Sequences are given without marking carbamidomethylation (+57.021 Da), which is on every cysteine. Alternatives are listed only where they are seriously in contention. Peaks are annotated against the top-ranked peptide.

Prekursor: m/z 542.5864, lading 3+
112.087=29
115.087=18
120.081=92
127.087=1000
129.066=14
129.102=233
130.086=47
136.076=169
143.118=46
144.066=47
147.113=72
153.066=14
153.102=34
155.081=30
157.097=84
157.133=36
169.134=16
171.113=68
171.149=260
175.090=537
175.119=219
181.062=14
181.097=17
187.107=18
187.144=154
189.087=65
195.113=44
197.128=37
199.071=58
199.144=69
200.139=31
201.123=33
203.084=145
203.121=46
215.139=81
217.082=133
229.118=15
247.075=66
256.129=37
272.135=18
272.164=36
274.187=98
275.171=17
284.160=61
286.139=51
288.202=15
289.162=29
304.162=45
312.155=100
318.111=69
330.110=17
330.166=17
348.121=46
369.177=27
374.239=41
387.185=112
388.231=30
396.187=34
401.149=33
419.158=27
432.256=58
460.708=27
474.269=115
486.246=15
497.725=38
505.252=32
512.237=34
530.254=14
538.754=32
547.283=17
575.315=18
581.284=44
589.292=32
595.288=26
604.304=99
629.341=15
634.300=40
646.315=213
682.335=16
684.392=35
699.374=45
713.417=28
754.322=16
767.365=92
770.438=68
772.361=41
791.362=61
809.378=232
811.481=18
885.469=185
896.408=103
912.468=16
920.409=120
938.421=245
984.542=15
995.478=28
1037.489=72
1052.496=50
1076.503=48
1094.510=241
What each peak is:
| m/z | ion |
|---|---|
| 175.119 | y1 +R |
| 304.162 | y2 +E |
| 474.269 | y3 +K[Acetyl] |
| 589.292 | y4 +D |
| 646.315 | y5 +G |
| 809.378 | y6 +Y |
| 938.421 | y7 +E |
| 1037.489 | y8 +V |
| 1094.510 | y9 +G |
| 604.304 | y10²⁺ +L |
| 203.084 | b2 +AM |
| 318.111 | b3 +D |
| 419.158 | b4 +T |
| 791.362 | y6-H2O |
| 396.187 | y6-H2O²⁺ |
| 920.409 | y7-H2O |
| 460.708 | y7-H2O²⁺ |
| 1076.503 | y9-H2O |
| 538.754 | y9-H2O²⁺ |
| 401.149 | b4-H2O |
| 175.090 | a2 |
| 286.139 | int GVE |
| 312.155 | int DTL-H2O |
| 330.110 | int MDT-H2O |
| 330.166 | int DTL |
| 348.121 | int MDT |
| 387.185 | int DTLG |
| 112.087 | Imm-R-NH3 |
| 136.076 | Imm-Y |
| 143.118 | Imm-K(ac) |
Candidates, best first:
1. AMDTLGVEYGDK[Acetyl]ER (highly likely)
Calculated monoisotopic mass: 1624.7403 Da; Mass error: -1.8 ppm; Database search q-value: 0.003; Protein match: Guanine nucleotide-binding protein G(o) subunit alpha (Gnao1, P18872); Observed mass: 1624.737 Da; Stretches of unproven order: A1-M2

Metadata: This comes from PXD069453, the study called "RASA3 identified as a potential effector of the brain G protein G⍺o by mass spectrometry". organism=Mus musculus. Sample conditions: material: whole brain lysate immunoprecipitate; treatment: anti-Gαo IP, GDP; dose: 100 µM nucleotide; extract: gel plug in-gel tryptic digest. The protein sample was treated with trypsin for digestion. Spectra from Q Exactive Plus, fragmentation method HCD.